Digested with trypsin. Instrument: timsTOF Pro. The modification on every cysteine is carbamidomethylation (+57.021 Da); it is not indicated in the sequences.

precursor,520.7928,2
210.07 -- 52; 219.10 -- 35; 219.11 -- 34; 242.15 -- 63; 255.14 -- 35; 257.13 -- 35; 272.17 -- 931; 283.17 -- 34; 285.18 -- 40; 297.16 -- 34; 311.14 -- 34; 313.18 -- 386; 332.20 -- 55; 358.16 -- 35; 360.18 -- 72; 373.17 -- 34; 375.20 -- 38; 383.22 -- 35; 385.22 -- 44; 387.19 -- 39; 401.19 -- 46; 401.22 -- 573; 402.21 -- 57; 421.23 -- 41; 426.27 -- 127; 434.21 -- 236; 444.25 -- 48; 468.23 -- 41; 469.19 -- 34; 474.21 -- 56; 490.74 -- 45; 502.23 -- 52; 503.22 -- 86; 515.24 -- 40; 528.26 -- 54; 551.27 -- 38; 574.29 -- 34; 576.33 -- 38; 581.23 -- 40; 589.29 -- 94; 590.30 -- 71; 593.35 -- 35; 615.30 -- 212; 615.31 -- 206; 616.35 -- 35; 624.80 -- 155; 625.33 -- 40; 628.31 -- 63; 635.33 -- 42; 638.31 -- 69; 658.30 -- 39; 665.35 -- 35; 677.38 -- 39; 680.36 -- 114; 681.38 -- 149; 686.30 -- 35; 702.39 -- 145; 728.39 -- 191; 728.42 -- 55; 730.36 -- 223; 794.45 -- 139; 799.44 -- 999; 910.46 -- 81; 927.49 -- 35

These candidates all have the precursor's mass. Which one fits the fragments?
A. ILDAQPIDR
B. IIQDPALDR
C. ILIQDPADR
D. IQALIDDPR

Selected: D, IQALIDDPR. Tally of matched b and y ions: 1 for A, 1 for B, 1 for C and 10 for D.

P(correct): 99%
Annotation: 272.17 (y2+), 387.19 (y3+), 502.23 (y4+), 615.31 (y5+), 728.39 (y6+), 799.44 (y7+), 927.49 (y8+), 242.15 (b2+), 313.18 (b3+), 426.27 (b4+), 255.14 (y2-NH3+), 910.46 (y8-NH3+)